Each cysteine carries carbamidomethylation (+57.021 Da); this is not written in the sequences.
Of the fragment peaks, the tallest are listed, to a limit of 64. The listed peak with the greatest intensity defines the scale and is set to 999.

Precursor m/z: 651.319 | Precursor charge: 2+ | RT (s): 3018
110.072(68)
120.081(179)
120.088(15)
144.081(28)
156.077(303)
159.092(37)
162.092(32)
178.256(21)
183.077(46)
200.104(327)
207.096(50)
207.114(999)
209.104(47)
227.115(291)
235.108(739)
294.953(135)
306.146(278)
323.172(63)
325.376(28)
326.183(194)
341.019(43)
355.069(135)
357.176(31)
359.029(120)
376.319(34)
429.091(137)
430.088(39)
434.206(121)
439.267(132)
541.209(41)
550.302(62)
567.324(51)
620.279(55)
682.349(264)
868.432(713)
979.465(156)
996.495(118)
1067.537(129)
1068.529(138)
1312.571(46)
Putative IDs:
#1 SFAQWDQLVAH (prob. 99%)
Modified residues: none | Theoretical neutral mass: 1300.6200 Da | Bond coverage: 9 of 10 | Protein match: DNA-binding protein REPIN1 (REPIN1, Q9BWE0) | Measured neutral mass: 1300.623 Da
Ion assignments:
ion	m/z
immonium H	110.072
immonium F	120.081
y1+	156.077
immonium W	159.092
int(AQ)	200.104
a2+	207.114
y2-H2O+	209.104
y2+	227.115
b2+	235.108
b3+	306.146
y3+	326.183
int(DQL)	357.176
b4+	434.206
y4+	439.267
y5-NH3+	550.302
y5+	567.324
b5+	620.279
y6+	682.349
y7+	868.432
y8-NH3+	979.465
y8+	996.495
y9+	1067.537

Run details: The material is from Homo sapiens. Fragmentation | HCD.